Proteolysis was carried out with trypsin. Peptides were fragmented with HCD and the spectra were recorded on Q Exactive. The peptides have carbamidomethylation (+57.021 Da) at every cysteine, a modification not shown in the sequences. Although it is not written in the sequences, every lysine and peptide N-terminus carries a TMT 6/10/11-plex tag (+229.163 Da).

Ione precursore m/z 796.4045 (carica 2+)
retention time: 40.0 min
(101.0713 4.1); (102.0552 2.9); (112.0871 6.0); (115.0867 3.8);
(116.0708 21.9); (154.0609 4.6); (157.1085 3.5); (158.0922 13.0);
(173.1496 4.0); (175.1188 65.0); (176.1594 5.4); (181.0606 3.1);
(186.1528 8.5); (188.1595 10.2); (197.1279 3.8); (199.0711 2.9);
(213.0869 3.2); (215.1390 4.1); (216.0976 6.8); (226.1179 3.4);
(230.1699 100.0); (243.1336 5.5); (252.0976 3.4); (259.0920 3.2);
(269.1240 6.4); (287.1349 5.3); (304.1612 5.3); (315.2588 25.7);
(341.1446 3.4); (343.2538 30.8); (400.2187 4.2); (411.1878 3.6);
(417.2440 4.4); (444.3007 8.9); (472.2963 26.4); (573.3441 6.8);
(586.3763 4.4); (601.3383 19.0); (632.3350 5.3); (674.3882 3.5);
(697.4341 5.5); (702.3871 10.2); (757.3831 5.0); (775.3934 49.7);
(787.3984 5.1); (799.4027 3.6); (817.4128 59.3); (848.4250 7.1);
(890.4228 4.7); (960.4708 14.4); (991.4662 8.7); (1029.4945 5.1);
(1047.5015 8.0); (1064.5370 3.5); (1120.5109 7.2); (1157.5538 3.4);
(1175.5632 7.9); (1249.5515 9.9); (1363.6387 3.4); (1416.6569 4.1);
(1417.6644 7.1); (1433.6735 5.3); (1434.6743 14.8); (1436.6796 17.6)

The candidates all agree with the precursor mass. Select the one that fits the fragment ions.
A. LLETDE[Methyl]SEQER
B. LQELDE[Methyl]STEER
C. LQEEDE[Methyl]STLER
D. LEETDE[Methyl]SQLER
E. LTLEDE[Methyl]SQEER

Which one? D, LEETDE[Methyl]SQLER. b and y ions with a match: 5 for A, 5 for B, 7 for C, 17 for D and 6 for E.

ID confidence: fairly confident
Matched peaks: 101.0713 = imm Q, 102.0552 = imm E, 112.0871 = imm R-NH3, 157.1085 = y1-H2O, 158.0922 = y1-NH3, 175.1188 = y1, 215.1390 = internal-LE-CO, 216.0976 = internal-SQ, 230.1699 = whole tag, 243.1336 = internal-LE, 259.0920 = internal-EE, 287.1349 = y2-NH3, 304.1612 = y2, 315.2588 = a1, 343.2538 = b1, 400.2187 = y3-NH3, 417.2440 = y3, 444.3007 = a2, 472.2963 = b2, 573.3441 = a3, 601.3383 = b3, 632.3350 = y5, 674.3882 = a4, 702.3871 = b4, 757.3831 = y6-H2O, 775.3934 = y6, 787.3984 = precursor-H2O(2+), 799.4027 = b5-H2O, 817.4128 = b5, 890.4228 = y7, 960.4708 = b6, 991.4662 = y8, 1029.4945 = b7-H2O, 1047.5015 = b7, 1120.5109 = y9, 1157.5538 = b8-H2O, 1175.5632 = b8, 1249.5515 = y10